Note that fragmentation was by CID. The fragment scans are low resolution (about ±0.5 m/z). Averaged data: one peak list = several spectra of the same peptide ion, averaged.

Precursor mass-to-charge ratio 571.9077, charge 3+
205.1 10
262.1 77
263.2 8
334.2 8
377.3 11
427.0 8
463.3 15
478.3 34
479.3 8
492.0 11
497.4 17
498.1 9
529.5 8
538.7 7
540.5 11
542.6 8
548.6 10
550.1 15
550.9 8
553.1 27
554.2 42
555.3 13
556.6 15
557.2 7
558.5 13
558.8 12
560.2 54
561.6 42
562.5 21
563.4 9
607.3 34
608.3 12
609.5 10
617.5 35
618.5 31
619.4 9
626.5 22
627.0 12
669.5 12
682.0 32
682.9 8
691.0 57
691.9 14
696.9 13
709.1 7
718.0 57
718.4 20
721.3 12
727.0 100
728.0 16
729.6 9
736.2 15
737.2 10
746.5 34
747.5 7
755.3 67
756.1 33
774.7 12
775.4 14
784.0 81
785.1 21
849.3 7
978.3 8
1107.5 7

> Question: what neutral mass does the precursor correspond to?
First m/z − 1.00728, then × 3: 1712.701 Da.

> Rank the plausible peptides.
FGEEEEKEEETDSR (99%)

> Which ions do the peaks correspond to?
205.1 (b2+), 262.1 (y2+), 334.2 (b3+), 377.3 (y3+), 463.3 (b4+), 478.3 (y4+), 479.3 (y4+ isotope), 497.4 (y8++), 554.2 (b9++), 561.6 (y9++), 607.3 (y5+), 608.3 (y5+ isotope), 626.5 (y10++), 669.5 (b11++), 691.0 (y11++), 718.0 (b12-H2O++), 721.3 (b6+), 727.0 (b12++), 736.2 (y6+), 755.3 (y12++), 784.0 (y13++), 849.3 (b7+), 978.3 (b8+), 1107.5 (b9+)

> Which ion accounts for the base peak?
Assignment for m/z 727.0: b12++, i.e. the first 12 residues (FGEEEEKEEETD), charge 2+.

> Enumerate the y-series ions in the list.
y2, y3, y4, y5, y6, y8, y9, y10, y11, y12 and y13.

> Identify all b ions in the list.
b2, b3, b4, b6, b7, b8, b9, b11 and b12.